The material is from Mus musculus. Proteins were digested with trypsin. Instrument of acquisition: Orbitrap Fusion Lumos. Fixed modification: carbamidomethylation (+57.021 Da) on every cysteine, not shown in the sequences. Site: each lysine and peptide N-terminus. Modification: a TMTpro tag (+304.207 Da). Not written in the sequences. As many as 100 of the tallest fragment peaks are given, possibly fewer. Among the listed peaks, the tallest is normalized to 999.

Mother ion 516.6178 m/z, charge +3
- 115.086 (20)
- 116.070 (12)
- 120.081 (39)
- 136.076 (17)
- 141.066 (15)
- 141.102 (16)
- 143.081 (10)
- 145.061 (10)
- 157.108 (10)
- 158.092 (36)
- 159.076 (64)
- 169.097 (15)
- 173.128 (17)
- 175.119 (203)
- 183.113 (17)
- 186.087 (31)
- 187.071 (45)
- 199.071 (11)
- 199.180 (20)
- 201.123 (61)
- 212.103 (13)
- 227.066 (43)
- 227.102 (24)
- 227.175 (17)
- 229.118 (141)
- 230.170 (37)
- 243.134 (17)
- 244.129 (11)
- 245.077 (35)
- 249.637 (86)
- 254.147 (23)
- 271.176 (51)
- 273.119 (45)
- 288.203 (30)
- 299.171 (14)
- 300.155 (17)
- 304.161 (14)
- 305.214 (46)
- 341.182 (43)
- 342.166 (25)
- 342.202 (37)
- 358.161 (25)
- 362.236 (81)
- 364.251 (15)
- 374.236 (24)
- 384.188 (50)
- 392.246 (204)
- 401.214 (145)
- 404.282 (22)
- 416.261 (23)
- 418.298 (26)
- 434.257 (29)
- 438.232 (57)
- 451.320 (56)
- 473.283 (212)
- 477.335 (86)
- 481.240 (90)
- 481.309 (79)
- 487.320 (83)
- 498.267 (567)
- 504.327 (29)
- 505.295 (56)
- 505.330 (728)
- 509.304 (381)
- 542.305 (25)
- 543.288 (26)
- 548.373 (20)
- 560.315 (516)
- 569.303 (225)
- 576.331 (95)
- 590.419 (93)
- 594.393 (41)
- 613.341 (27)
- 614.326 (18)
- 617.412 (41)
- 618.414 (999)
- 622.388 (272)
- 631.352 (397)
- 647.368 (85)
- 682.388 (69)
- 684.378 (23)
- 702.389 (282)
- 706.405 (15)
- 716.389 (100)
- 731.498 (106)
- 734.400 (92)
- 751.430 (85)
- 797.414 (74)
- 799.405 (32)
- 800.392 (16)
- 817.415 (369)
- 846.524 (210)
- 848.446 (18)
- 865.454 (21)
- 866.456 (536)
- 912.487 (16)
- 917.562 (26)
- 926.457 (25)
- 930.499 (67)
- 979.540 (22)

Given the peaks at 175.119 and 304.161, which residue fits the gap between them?
Gap 129.042: glutamate (E), residue mass 129.043.

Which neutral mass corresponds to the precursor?
It is 1546.832 Da, since (m/z − 1.00728) × 3 gives that value.

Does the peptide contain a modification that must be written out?
No, nothing to report.

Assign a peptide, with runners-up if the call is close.
GFLEDLAPPER [confident]

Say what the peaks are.
y4 498.267, b5 866.456, b2 509.304, b3 622.388, y5 569.303, y1 175.119, y3 401.214, y4-NH3 481.240, y4++ 249.637, b4 751.430, b1 362.236, a2 481.309, y7 797.414, y6 682.388, y3-NH3 384.188, cleaved tag 305.214, a3 594.393, imm. F 120.081, y1-NH3 158.092, y8 926.457, int(LED) 358.161, b6 979.540, b5-H2O 848.446, int(DLA) 300.155, y2 304.161, y1-H2O 157.108